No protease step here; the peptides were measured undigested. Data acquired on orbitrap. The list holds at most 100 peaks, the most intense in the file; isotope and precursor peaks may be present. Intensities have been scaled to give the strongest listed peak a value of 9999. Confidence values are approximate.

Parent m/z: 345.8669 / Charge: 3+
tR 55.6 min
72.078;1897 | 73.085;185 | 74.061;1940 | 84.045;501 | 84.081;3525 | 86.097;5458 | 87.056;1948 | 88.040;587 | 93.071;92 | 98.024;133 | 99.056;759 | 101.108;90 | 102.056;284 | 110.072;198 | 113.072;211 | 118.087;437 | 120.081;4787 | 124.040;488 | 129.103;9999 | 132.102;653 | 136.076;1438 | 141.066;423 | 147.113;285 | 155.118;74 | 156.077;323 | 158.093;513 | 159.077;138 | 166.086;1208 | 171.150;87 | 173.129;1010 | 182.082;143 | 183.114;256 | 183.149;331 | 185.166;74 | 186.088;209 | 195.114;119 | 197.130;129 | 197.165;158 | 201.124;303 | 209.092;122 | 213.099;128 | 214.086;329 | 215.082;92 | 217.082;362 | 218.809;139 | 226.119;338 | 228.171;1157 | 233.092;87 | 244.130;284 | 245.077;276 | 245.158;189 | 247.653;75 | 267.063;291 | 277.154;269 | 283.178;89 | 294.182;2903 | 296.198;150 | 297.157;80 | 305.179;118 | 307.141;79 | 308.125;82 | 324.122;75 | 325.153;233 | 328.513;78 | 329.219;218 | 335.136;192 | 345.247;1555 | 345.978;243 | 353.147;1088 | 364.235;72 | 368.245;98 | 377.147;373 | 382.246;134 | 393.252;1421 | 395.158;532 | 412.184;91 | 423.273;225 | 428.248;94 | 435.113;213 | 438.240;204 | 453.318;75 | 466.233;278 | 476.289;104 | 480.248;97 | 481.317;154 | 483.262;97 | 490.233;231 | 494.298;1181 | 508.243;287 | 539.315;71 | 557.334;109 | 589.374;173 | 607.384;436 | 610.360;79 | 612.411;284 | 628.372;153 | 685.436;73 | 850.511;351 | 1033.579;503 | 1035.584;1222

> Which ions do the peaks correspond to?
T immonium at 74.061, K-17 immonium at 84.081, L/I immonium at 86.097, a1 at 87.056, D immonium at 88.040, K immonium at 101.108, F immonium at 120.081, a2 at 158.093, y1 at 166.086, b2 at 186.088, y3(2+) at 197.130, y4(2+) at 247.653, y2-17 at 277.154, y2 at 294.182, int TVK at 329.219, y6(2+) at 368.245, y3 at 393.252, b4-17 at 412.184, y4-18 at 476.289, y4 at 494.298, y5-18 at 589.374, y5 at 607.384, y7 at 850.511, p at 1035.584

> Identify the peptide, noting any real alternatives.
NADKLTVKF - high